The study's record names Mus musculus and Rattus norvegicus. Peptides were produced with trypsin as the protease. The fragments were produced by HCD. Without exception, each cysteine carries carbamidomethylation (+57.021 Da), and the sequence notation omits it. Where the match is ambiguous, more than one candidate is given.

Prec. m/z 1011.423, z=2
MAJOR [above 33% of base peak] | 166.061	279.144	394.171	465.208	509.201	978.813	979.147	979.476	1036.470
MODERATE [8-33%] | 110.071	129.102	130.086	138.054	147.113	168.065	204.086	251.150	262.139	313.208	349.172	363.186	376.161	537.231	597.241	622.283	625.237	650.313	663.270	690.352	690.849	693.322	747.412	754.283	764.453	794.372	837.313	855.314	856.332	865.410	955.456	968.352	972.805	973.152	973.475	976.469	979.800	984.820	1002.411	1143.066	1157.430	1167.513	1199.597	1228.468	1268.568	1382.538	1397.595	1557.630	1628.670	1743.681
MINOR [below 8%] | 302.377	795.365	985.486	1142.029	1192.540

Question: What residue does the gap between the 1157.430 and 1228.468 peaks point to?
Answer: That is a gap of 71.038, so it matches alanine (A) (residue mass 71.037).

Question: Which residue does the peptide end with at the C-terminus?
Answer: It is lysine (K).

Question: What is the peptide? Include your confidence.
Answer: {"(fo)-HLDACETMGNATAICSDK": "85%"}

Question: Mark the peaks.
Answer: {"Imm-H": 110.071, "y1-H2O": 129.102, "y1-NH3": 130.086, "y1": 147.113, "b1": 166.061, "a2": 251.150, "y2": 262.139, "b2": 279.144, "y3": 349.172, "b3-H2O": 376.161, "b3": 394.171, "b4": 465.208, "y4": 509.201, "a5": 597.241, "y5": 622.283, "b5": 625.237, "y6": 693.322, "b6": 754.283, "y7": 794.372, "y7 isotope": 795.365, "y8": 865.410, "b8-H2O": 968.352, "prec-H2O(2+)": 1002.411, "y10": 1036.470, "b10": 1157.430, "y11": 1167.513, "b11": 1228.468, "y12": 1268.568, "b13-H2O": 1382.538, "y13": 1397.595, "y14": 1557.630, "y15": 1628.670, "y16": 1743.681}